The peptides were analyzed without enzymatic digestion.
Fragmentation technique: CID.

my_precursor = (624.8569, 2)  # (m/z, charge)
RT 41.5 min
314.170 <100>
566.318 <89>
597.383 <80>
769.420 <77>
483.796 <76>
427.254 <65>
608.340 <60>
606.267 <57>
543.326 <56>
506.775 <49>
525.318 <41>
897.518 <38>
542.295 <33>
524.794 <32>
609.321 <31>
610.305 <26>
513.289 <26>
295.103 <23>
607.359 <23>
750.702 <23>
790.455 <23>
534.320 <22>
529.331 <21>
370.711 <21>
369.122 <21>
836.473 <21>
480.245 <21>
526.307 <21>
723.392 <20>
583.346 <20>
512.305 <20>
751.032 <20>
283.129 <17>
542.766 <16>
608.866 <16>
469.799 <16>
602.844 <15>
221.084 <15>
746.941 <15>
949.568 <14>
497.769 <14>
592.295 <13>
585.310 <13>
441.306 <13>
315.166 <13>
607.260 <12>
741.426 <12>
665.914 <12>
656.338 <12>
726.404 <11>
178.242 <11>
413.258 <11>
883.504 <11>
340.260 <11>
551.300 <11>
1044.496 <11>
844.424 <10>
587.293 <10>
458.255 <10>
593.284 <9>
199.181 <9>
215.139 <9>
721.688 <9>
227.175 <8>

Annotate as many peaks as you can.
y2+ +TY 283.129, b5+ 512.305, b6++ +D 314.170, b7++ +I 370.711, b8++ +I 427.254, b9++ +I 483.796, b10++ +T 534.320, b6-H2O+ 609.321, b6-NH3+ 610.305, b7-NH3+ 723.392, b8-NH3+ 836.473, b10-H2O++ 525.318, int III 340.260, int IIIT 441.306

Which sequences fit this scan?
{"RRAGADIIITY": "99%"}
Probable co-eluting peptide: AEVERAIKDAF (2+, m/z 624.83): y4+ 480.245, b6+ 656.338, b7+ 769.420, b8+ 897.518